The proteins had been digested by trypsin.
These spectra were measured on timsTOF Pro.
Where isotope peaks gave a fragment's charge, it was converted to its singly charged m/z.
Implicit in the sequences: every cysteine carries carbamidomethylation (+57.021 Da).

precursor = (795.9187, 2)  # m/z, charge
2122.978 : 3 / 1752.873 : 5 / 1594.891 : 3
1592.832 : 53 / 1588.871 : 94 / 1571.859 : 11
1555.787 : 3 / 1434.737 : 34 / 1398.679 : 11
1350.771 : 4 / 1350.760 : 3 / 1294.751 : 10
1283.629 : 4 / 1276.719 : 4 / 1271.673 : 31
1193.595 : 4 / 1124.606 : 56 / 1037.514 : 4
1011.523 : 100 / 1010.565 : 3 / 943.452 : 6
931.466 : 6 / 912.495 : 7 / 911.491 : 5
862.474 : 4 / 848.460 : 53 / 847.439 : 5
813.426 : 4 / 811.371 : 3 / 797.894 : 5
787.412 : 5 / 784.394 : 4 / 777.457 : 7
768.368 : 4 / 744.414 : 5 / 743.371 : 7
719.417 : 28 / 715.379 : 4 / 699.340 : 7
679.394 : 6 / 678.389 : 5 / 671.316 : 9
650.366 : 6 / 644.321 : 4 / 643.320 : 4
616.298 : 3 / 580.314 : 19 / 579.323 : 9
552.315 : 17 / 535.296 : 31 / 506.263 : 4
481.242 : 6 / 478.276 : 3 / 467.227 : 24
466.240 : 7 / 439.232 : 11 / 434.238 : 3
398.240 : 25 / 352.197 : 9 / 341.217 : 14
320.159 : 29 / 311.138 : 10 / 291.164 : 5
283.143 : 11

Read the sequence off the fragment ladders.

The precursor m/z of 795.9187 at charge 2+ translates to a neutral mass of 1589.823 Da.

y series | from C-terminus | start H2O + H+ (19.018):
y? 341.217: +322.199 = residues left unassigned
y? 398.240: +57.023 = G
y? 535.296: +137.056 = H
y? 719.417: +184.121 = a mass that would fit A + L/I
y? 848.460: +129.043 = E
y? 1011.523: +163.063 = Y
y? 1124.606: +113.083 = L/I
y? 1271.673: +147.067 = F
y? 1434.737: +163.064 = Y
Last y ion to whole peptide (MH+): 156.09 = a mass that would fit R, or G + V

From a start of one proton (1.007), the b ions read from the N-terminal end:
b? 320.159: +319.152 = a mass that would fit R + Y
b? 467.227: +147.068 = F
b? 580.314: +113.087 = L/I
b? 743.371: +163.057 = Y
b? 943.452: +200.081 = a mass that would fit A + E
b? 1193.595: +250.143 = a mass that would fit H + L/I

b 943.452 plus y 719.417 differs from the neutral mass plus two protons by 71.03 = A
b 943.452 plus y 535.296 differs from the neutral mass plus two protons by 113.09 = L/I

Result: {156.09}YFLYEALHG{322.199}, incomplete where a mass is shown. Leu and Ile weigh the same, so both are written L.

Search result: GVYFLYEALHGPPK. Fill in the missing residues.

GV weighs 156.090, for the gap of 156.09.
PPK weighs 322.200, for the gap of 322.199.
Total: 1589.824 Da calculated, 1589.823 Da from the precursor.

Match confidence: near certain
Assigned peaks: 341.217 -> y3, 398.240 -> y4, 535.296 -> y5, 719.417 -> y7, 848.460 -> y8, 1011.523 -> y9, 506.263 -> y9++, 1124.606 -> y10, 1271.673 -> y11, 1434.737 -> y12, 320.159 -> b3, 467.227 -> b4, 580.314 -> b5, 743.371 -> b6, 943.452 -> b8, 1193.595 -> b10, 439.232 -> a4, 552.315 -> a5, 715.379 -> a6, 283.143 -> int YF-CO, 311.138 -> int YF